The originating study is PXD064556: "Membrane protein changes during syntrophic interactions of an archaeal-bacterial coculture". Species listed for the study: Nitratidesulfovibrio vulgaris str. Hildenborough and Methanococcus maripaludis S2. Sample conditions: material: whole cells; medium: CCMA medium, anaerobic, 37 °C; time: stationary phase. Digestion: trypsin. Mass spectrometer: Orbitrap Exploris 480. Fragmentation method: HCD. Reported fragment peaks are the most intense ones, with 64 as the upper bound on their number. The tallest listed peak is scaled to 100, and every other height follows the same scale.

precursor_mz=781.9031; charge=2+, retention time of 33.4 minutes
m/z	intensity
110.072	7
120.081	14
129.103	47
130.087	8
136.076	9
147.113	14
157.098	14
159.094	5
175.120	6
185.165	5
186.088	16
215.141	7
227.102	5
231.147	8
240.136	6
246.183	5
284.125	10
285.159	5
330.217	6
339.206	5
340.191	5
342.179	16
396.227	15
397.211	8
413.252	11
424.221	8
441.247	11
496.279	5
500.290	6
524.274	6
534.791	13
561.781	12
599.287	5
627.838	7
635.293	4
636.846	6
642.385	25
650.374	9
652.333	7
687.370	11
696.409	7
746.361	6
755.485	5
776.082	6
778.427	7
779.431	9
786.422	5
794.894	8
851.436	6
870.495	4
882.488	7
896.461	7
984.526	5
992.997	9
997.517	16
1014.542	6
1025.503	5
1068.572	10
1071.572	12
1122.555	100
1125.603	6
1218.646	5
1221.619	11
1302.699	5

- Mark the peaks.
  * 147.113 = y1 +K
* 524.274 = y4 +FTE
* 652.333 = y5 +Q
* 896.461 = y7 +IM
* 1025.503 = y8 +E
* 1122.555 = y9 +P
* 561.781 = y9(2+)
* 1221.619 = y10 +V
* 157.098 = b2 +GV
* 342.179 = b4 +GQ
* 441.247 = b5 +V
* 130.087 = y1-17
* 424.221 = b5-17
* 129.103 = a2
* 413.252 = a5
* 186.088 = int(GQ)
* 227.102 = int(PE)
* 285.159 = int(VGQ)
* 340.191 = int(PEI)
* 599.287 = int(PEIMQ)
* 746.361 = int(PEIMQF)
* 120.081 = imm. F

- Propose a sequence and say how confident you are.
  1. GVGQVPEIMQFTEK | 99%
Further peaks fit a co-eluting peptide: ELTRPVWDKFSNDIPADLVK (3+, m/z 781.76): y2 246.183, y6 642.385, b6 696.409, y8 870.495, b7 882.488, b8 997.517, y10 1071.572, b9 1125.603, y11 1218.646